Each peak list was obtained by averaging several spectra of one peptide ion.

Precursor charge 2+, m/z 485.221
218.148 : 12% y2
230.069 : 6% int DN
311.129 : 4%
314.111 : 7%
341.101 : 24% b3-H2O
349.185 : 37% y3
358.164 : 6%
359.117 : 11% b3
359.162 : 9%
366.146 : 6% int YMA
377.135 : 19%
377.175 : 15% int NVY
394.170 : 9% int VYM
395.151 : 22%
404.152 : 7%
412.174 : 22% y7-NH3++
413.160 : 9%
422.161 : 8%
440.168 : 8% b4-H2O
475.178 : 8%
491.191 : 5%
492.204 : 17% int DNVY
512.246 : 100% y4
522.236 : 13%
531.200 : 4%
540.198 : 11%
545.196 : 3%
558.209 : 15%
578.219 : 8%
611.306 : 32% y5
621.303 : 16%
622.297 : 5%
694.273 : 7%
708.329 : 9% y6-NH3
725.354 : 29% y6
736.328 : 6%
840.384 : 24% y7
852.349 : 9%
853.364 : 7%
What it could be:
1. EDNVYMAK (99%)
Modifications: none
Elemental formula: C41H64N10O15S

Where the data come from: Sample: Zea mays. The experiment used CID for fragmentation.